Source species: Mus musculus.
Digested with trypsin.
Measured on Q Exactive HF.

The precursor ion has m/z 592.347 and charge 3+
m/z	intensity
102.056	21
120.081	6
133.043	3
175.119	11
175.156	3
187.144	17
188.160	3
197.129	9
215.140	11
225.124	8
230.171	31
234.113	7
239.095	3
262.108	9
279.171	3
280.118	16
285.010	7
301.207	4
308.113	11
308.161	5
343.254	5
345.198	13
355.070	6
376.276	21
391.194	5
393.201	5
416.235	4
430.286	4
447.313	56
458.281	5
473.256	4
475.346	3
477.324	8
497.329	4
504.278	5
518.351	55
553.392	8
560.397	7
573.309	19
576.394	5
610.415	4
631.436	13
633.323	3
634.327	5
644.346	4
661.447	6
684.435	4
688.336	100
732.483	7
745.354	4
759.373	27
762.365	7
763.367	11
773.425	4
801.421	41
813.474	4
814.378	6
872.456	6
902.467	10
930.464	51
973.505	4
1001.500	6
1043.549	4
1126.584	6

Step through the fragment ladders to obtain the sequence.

Precursor m/z = 592.347, charge = 3+, neutral mass = 1774.019 Da.

Start at 19.018 (water plus a proton) and follow the y series from the C-terminus:
y2 447.313: +428.295 = a gap, perhaps A + K(+229.16)
y3 518.351: +71.038 = A
y4 631.436: +113.085 = L/I
y5 732.483: +101.047 = T
Difference between MH+ and the last y ion: 1042.54 = unidentified residues

Starting from a proton (1.007), the b series reads from the N-terminus:
b1 345.198: +344.191 = D with the terminal +229.16
b2 458.281: +113.083 = L/I
b3 573.309: +115.028 = D
b4 688.336: +115.027 = D
b5 801.421: +113.085 = L/I
b6 930.464: +129.043 = E
b7 1043.549: +113.085 = L/I

So far the sequence reads [TMT6plex]-DLDDLELTLA<gap 428.295>, with masses in place of the unread parts. L is written for L/I.

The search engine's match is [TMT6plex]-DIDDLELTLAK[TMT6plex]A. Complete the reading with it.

K[TMT6plex]A accounts for the 428.295 gap (calc. 428.295).
Peptide mass: 1774.013 Da (calculated).

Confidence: 99%
Peaks accounted for: 102.056 (imm. E) | 187.144 (int LT-CO) | 197.129 (int LT-H2O) | 215.140 (int LT) | 230.171 (whole tag) | 345.198 (b1) | 430.286 (a2) | 447.313 (y2) | 458.281 (b2) | 518.351 (y3) | 573.309 (b3) | 631.436 (y4) | 688.336 (b4) | 732.483 (y5) | 773.425 (a5) | 801.421 (b5) | 902.467 (a6) | 930.464 (b6) | 1043.549 (b7) | 1126.584 (b8-H2O)